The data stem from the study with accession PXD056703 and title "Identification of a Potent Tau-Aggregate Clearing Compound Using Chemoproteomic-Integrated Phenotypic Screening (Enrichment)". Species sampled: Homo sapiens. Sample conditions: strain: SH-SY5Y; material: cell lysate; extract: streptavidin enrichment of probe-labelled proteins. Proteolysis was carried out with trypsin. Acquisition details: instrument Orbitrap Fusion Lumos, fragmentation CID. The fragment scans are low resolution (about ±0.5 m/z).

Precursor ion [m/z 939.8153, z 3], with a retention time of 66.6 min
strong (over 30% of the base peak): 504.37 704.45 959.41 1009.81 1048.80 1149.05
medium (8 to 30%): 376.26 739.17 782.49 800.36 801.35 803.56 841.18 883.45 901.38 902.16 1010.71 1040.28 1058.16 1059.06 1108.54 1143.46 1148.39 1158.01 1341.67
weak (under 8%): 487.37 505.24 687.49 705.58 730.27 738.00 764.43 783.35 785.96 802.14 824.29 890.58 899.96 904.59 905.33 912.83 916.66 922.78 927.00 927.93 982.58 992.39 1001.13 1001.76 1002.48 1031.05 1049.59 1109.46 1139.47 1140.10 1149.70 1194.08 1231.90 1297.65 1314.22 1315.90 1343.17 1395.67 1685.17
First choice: DSTQTPAVTPQSQPATTDSTVTVQK(+229.16)
Estimated confidence: 90%
Modifications: a TMT 6/10/11-plex tag on K25; Elemental formula: C115[13C]4H198N31[15N]O46; Monoisotopic mass: 2816.4243 Da; Backbone bonds with an ion: 9 of 24; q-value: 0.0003; Protein match: Carnitine O-palmitoyltransferase 2, mitochondrial (CPT2, P23786); Observed mass: 2816.424 Da
Fragment ions: y1 = 376.26 | y2 = 504.37 | y4 = 704.45 | y5 = 803.56 | y6 = 904.59 | y12^2 = 739.17 | y16^2 = 959.41 | y17^2 = 1009.81 | y20^2 = 1143.46 | b8 = 800.36 | b9 = 901.38 | b13 = 1341.67 | b23^2 = 1158.01 | y4-NH3 = 687.49 | b8-H2O = 782.49 | b9-H2O = 883.45 | b21-H2O^2 = 1048.80 | y4 M+1 = 705.58